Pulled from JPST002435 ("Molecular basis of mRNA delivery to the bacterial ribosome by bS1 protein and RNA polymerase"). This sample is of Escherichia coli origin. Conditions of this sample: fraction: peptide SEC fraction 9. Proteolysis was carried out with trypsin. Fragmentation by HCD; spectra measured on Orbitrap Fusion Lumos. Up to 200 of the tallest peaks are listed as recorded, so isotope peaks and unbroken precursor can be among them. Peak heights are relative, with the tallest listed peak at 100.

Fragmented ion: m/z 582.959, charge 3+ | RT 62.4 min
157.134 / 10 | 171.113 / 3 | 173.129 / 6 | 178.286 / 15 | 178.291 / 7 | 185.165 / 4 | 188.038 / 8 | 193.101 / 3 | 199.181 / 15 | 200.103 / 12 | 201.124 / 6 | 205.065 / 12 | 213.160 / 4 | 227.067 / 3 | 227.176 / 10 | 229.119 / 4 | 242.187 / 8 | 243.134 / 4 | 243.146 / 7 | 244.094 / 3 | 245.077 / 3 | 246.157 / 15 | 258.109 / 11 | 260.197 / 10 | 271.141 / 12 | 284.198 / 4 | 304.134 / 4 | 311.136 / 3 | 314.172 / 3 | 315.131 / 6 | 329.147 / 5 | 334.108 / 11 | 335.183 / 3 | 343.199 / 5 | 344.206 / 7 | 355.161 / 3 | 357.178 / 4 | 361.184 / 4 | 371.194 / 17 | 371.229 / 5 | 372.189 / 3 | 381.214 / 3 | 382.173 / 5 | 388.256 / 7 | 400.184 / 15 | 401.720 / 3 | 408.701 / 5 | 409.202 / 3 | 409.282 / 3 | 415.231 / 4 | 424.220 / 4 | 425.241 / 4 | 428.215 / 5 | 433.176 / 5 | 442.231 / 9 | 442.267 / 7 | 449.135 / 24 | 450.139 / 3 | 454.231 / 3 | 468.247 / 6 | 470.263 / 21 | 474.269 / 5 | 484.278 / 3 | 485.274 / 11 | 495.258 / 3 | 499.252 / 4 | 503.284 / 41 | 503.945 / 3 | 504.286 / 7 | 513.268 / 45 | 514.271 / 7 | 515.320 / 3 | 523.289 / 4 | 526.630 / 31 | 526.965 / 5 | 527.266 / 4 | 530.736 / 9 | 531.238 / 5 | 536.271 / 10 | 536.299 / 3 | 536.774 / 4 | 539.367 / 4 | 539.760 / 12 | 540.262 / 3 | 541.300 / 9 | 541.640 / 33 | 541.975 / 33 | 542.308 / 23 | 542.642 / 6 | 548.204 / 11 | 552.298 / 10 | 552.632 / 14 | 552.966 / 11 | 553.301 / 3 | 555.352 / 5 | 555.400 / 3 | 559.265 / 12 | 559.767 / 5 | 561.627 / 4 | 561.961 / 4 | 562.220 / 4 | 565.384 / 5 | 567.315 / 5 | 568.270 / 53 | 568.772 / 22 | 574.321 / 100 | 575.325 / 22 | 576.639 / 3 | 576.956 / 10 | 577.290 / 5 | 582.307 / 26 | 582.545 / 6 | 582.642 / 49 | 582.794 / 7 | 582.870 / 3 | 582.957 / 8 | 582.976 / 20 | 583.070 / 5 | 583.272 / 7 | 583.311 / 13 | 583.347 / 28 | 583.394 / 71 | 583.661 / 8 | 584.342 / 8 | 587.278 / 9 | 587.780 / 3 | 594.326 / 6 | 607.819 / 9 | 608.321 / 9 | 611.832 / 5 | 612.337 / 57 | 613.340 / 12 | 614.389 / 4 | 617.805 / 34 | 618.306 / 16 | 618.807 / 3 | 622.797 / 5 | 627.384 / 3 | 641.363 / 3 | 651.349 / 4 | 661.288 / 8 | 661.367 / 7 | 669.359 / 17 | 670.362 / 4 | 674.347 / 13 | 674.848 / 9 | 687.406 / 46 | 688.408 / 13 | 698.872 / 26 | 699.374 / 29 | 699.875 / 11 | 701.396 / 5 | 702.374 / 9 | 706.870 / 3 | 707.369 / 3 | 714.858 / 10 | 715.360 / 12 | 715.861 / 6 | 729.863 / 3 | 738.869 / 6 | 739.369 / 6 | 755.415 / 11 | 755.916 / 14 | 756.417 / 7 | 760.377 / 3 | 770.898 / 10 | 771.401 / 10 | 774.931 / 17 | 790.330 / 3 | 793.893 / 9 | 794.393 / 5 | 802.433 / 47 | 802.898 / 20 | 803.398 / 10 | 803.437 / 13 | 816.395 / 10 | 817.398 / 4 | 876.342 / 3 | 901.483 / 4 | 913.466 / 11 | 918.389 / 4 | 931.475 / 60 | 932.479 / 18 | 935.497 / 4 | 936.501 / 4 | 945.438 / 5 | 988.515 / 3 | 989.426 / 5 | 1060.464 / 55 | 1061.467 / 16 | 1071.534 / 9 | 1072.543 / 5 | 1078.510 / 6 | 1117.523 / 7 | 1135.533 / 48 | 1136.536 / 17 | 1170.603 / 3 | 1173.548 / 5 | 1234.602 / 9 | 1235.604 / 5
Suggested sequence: AAGAELVGM[Oxidation]EDLADQIK
Estimated probability: 99%
Mods: oxidation on M9 | Elemental formula: C73H123N19O28S | Matched intensity: 58% | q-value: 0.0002 | Protein: Large ribosomal subunit protein uL1 (rplA, P0A7L2) | Protein positions: 89-105 | Protein's organism: Escherichia coli | Measured neutral mass: 1745.855 Da | Residues whose order the peaks leave open: I16-K17
Annotation:
m/z 260.197: y2
m/z 388.256: y3
m/z 503.284: y4
m/z 574.321: y5
m/z 687.406: y6
m/z 344.206: y6²⁺
m/z 802.433: y7
m/z 401.720: y7²⁺
m/z 931.475: y8
m/z 1078.510: y9
m/z 539.760: y9²⁺
m/z 1135.533: y10
m/z 568.270: y10²⁺
m/z 1234.602: y11
m/z 617.805: y11²⁺
m/z 674.347: y12²⁺
m/z 738.869: y13²⁺
m/z 802.898: y15²⁺
m/z 200.103: b3
m/z 271.141: b4
m/z 400.184: b5
m/z 513.268: b6
m/z 612.337: b7
m/z 669.359: b8
m/z 816.395: b9
m/z 945.438: b10
m/z 1060.464: b11
m/z 1173.548: b12
m/z 242.187: y2-H2O
m/z 371.229: y3-NH3
m/z 485.274: y4-H2O
m/z 913.466: y8-H2O
m/z 1071.534: y10-CH4SO
m/z 1117.523: y10-H2O
m/z 536.271: y10-CH4SO²⁺
m/z 559.265: y10-H2O²⁺
m/z 1170.603: y11-CH4SO
m/z 706.870: y13-CH4SO²⁺
m/z 729.863: y13-H2O²⁺
m/z 770.898: y15-CH4SO²⁺
m/z 793.893: y15-H2O²⁺
m/z 382.173: b5-H2O
m/z 495.258: b6-H2O
m/z 594.326: b7-H2O
m/z 651.349: b8-H2O
m/z 243.146: a4
m/z 372.189: a5
m/z 584.342: a7
m/z 641.363: a8
m/z 561.627: parent-CH4SO³⁺
m/z 576.956: parent-H2O³⁺
m/z 582.957: parent³⁺
m/z 185.165: LV-CO internal
m/z 201.124: DL-CO internal
m/z 205.065: GM[Oxidation] internal
m/z 213.160: LV internal
m/z 227.067: ED-H2O internal
m/z 229.119: DL internal
m/z 243.134: EL internal
m/z 244.094: DQ internal
m/z 245.077: ED internal
m/z 258.109: GAE internal
m/z 304.134: VGM[Oxidation] internal
m/z 314.172: AEL internal
m/z 315.131: ADQ internal
m/z 329.147: AGAE internal
m/z 334.108: GM[Oxidation]E internal
m/z 357.178: DQI internal
m/z 371.194: GAEL internal
m/z 428.215: LADQ internal
m/z 433.176: VGM[Oxidation]E internal
m/z 449.135: GM[Oxidation]ED internal
m/z 450.139: GM[Oxidation]ED internal iso1
m/z 504.286: y4 iso1
m/z 514.271: b6 iso1
m/z 536.774: y10-CH4SO²⁺ iso1
m/z 540.262: y9²⁺ iso1
m/z 559.767: y10-H2O²⁺ iso1
m/z 561.961: parent-CH4SO³⁺ iso1
m/z 568.772: y10²⁺ iso1
m/z 575.325: y5 iso1
m/z 577.290: parent-H2O³⁺ iso1
m/z 613.340: b7 iso1
m/z 618.306: y11²⁺ iso1
m/z 618.807: y11²⁺ iso2
m/z 670.362: b8 iso1
m/z 674.848: y12²⁺ iso1
m/z 688.408: y6 iso1
m/z 707.369: y13-CH4SO²⁺ iso1
m/z 739.369: y13²⁺ iso1
m/z 771.401: y15-CH4SO²⁺ iso1
m/z 794.393: y15-H2O²⁺ iso1
m/z 803.398: y15²⁺ iso1
m/z 803.437: y7 iso1
m/z 817.398: b9 iso1
m/z 932.479: y8 iso1
m/z 1061.467: b11 iso1
m/z 1072.543: y10-CH4SO iso1
m/z 1136.536: y10 iso1
m/z 1235.604: y11 iso1